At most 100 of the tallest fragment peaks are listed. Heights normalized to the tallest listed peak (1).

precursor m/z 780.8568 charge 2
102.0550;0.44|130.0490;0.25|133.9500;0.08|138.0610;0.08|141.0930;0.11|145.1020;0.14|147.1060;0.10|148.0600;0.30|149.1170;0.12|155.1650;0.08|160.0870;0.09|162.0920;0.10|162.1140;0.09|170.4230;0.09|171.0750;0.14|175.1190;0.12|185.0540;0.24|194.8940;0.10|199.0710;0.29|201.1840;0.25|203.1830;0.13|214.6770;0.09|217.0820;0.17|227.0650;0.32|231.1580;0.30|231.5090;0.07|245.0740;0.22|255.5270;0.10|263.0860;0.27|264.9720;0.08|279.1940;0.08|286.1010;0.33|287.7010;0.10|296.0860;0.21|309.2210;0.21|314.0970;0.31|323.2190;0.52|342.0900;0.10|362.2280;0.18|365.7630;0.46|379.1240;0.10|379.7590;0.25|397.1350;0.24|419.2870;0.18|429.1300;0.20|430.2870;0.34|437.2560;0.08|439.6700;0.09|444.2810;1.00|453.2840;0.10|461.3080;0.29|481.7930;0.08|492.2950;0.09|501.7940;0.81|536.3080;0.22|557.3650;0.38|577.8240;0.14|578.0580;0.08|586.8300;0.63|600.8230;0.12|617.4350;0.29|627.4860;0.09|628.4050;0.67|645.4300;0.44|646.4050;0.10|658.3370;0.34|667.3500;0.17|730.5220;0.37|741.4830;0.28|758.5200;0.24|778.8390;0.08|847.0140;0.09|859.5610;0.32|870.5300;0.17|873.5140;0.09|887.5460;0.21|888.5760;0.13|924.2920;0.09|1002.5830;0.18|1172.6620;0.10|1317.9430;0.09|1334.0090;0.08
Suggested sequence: (itraq8)-RLAIEDS(ph)EDE
ID confidence: 99%
Elemental formula: C54[13C]7H102N16[15N]O28P; Error: -2.1 ppm; Matched intensity: 45%; Precursor neutral mass: 1559.699 Da; Stretches of unproven order: L2-A3, S7-E8
Interpreted peaks: 102.06 (Imm-E) | 130.05 (y1-H2O) | 148.06 (y1) | 245.07 (y2-H2O) | 263.09 (y2) | 444.28 (b5++) | 461.31 (b1) | 501.79 (b6++) | 536.31 (b7-H3PO4++) | 557.37 (b2-NH3) | 600.82 (b8-H3PO4++) | 617.44 (a3) | 628.41 (b3-NH3) | 645.43 (b3) | 658.34 (b9-H3PO4++) | 730.52 (a4) | 741.48 (b4-NH3) | 758.52 (b4) | 859.56 (a5) | 870.53 (b5-NH3) | 887.55 (b5) | 1002.58 (b6)

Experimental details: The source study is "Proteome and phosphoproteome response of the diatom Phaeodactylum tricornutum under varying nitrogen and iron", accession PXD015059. The sample derives from Phaeodactylum tricornutum. Recorded for this sample: material: cells. Digestion enzyme: trypsin. MS/MS acquired on LTQ Orbitrap Velos.